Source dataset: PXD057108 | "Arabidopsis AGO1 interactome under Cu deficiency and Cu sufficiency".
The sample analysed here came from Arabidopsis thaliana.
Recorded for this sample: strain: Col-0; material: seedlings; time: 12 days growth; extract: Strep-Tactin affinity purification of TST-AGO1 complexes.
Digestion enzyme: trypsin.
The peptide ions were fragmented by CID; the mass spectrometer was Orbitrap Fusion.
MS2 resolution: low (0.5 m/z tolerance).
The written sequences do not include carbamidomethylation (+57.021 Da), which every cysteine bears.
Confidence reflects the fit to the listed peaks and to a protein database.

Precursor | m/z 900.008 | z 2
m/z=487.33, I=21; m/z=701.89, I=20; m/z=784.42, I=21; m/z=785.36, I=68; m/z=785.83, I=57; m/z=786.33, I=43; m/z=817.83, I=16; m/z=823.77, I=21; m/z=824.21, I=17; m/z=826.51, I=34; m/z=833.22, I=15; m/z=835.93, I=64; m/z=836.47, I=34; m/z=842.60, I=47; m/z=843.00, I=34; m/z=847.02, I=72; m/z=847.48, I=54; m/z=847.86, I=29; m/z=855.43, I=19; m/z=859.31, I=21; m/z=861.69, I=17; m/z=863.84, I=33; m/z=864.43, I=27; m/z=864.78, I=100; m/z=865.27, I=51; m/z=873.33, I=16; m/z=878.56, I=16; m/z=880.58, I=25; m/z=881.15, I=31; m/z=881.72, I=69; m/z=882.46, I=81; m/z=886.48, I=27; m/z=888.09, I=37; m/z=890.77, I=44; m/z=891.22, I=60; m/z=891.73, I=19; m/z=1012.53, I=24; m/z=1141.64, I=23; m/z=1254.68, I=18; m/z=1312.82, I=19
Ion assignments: 487.33 y4, 826.51 y7, 835.93 y15++, 891.22 parent-H2O++, 1012.53 y9, 1141.64 y10, 1254.68 y11, 1312.82 b12
First choice: KIGVFIEGEPIEPSRK [90%]
Chemical formula: C82H135N21O24
Theoretical neutral mass: 1797.9989 Da
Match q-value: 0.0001
Order not shown by the fragments: I2-F5, G8-E9, P10-E12, P13-K16